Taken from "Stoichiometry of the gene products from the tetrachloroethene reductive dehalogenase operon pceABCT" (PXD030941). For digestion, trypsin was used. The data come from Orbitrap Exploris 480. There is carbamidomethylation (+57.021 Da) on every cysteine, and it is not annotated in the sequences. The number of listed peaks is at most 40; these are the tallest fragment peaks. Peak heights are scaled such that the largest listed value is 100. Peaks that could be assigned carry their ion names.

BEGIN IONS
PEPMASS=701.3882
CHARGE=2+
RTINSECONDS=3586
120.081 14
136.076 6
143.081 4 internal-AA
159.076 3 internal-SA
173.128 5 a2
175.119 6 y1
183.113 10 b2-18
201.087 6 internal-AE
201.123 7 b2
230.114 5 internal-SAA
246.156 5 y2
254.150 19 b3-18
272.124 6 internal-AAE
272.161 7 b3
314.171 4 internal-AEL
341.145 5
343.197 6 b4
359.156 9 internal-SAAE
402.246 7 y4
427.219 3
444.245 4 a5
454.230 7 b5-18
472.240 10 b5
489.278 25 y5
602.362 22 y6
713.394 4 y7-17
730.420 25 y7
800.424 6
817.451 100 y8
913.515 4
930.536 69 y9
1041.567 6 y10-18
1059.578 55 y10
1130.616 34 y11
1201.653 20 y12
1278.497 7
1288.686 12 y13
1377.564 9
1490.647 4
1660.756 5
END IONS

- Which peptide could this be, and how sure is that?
  LSAAELSQISGVAR
Chance of being right: 0.99
Other possibilities: n/a

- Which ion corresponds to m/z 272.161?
  Identity of m/z 272.161: b3 - the first 3 residues (LSA), charge 1+.

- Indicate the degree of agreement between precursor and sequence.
  The theoretical m/z is 701.3884, which gives an error of -0.4 ppm.

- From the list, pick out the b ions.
  b2, b3, b4 and b5.

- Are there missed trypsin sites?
  Zero.